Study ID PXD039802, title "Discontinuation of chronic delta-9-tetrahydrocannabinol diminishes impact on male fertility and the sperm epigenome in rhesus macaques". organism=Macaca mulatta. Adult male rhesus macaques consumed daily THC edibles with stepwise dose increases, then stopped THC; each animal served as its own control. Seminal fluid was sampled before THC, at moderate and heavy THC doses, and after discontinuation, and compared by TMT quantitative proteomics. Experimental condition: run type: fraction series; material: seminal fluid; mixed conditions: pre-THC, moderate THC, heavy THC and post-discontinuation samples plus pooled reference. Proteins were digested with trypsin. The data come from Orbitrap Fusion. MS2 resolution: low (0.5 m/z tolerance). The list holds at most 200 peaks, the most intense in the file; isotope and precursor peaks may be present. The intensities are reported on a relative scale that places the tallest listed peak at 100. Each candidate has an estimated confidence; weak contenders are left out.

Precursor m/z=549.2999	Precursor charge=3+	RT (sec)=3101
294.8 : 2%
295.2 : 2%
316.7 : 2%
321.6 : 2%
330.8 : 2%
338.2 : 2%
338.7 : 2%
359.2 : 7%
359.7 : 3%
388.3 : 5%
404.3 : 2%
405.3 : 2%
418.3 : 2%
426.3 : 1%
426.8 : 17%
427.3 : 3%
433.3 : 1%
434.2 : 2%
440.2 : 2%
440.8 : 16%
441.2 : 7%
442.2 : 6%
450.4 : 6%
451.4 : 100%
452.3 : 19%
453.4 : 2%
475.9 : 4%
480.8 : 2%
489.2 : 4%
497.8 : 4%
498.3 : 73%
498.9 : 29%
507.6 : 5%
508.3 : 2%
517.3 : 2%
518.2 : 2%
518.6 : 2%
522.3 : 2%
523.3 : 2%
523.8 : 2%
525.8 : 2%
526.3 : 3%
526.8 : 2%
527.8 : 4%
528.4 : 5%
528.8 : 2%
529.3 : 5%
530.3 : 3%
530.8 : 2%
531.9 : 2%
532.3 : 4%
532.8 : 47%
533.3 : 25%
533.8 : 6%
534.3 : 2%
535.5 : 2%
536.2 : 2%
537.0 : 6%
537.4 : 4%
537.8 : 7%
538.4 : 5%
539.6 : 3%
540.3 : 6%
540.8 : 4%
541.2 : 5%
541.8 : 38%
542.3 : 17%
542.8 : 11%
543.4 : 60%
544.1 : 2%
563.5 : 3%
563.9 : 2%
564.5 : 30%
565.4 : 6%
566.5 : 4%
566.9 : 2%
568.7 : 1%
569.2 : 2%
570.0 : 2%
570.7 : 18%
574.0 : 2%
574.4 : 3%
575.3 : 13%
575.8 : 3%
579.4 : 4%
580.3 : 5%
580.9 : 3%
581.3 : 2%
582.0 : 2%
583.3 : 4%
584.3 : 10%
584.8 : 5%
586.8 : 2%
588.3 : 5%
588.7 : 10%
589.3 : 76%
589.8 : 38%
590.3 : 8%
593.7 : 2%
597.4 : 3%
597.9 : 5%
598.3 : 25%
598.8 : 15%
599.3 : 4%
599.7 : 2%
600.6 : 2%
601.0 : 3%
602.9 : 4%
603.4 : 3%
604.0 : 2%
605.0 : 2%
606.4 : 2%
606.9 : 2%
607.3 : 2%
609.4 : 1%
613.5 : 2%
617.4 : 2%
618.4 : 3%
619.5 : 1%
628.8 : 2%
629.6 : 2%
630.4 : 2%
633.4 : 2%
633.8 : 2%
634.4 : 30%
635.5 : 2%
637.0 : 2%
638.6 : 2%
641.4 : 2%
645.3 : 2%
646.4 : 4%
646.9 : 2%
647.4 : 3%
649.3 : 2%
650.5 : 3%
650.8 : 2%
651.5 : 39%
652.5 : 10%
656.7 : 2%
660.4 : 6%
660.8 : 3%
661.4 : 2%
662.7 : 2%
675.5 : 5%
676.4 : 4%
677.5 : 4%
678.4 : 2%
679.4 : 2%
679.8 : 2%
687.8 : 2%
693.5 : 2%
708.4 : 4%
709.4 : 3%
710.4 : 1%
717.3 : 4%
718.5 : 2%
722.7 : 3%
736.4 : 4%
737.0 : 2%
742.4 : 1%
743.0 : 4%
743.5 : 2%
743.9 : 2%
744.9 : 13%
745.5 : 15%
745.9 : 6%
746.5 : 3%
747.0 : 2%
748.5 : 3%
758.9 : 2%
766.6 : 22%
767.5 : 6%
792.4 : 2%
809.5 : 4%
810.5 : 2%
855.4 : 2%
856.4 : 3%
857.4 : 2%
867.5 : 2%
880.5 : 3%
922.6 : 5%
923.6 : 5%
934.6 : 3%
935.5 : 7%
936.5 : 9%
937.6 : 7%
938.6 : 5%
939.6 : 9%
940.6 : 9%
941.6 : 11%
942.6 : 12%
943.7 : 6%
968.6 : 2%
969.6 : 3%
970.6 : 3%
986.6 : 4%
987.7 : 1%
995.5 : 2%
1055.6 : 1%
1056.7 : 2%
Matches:
* (tmtpro)-HSMGYDSLK(tmtpro) 99%
PTMs: a TMTpro tag on the N-terminus and a TMTpro tag on K9
Theoretical neutral mass: 1644.8791 Da
Cleavages seen: 7 of 8
Protein: Neuroserpin (SERPINI1, F6V360)
Location: 74-82
Measured neutral mass: 1644.878 Da
Peak assignments:
mz,ion
451.4,y(1)
589.3,b(8)-H2O²⁺
498.3,b(6)²⁺
543.4,precursor-H2O³⁺
532.8,b(7)-H2O²⁺
651.5,y(3)
541.8,b(7)²⁺
564.5,y(2)
634.4,y(3)-NH3
598.3,b(8)²⁺
766.6,y(4)
452.3,y(1) isotope
440.8,b(5)²⁺
652.5,y(3) isotope
565.4,y(2) isotope
660.4,b(3)
767.5,y(4) isotope
529.3,b(2)
986.6,y(6)
717.3,b(4)
880.5,b(5)
718.5,b(4) isotope
635.5,y(3)-NH3 isotope
987.7,y(6) isotope